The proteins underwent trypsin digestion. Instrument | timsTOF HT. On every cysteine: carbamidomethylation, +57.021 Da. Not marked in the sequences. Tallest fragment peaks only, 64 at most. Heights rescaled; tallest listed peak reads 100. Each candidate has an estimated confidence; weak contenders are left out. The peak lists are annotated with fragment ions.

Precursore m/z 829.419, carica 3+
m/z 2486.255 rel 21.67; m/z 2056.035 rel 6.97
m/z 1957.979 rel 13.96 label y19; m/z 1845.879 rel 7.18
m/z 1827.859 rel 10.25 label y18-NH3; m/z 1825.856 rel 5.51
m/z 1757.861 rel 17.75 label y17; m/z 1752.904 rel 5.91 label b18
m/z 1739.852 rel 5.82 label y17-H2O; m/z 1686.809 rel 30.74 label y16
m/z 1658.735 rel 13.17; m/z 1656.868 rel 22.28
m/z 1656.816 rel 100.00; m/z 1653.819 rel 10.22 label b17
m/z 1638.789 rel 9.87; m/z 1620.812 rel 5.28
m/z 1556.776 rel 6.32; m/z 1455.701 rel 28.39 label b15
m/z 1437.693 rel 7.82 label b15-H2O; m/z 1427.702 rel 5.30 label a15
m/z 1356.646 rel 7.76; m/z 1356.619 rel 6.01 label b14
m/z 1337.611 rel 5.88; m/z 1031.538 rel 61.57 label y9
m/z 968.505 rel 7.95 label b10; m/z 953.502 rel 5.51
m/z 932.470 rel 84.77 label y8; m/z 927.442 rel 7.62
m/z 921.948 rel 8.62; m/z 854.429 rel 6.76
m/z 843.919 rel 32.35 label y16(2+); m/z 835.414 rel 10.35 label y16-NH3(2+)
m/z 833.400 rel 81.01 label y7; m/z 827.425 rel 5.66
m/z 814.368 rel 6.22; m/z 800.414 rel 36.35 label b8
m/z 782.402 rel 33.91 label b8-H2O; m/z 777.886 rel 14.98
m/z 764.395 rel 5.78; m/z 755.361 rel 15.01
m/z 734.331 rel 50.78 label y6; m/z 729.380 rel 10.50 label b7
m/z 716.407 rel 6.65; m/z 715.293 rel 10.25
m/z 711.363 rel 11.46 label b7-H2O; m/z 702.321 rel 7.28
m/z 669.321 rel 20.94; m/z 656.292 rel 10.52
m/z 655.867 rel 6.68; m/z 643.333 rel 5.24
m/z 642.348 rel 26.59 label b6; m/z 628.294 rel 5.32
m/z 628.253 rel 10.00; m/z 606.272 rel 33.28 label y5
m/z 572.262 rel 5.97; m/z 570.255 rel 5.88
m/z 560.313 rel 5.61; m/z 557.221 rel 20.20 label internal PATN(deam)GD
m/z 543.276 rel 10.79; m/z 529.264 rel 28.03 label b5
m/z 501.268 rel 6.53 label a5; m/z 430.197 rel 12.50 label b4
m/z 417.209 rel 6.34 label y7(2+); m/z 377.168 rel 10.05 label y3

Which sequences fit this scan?
#1 VNSEVLSAPATN(deam)GDVVVVQTQDDK | 90%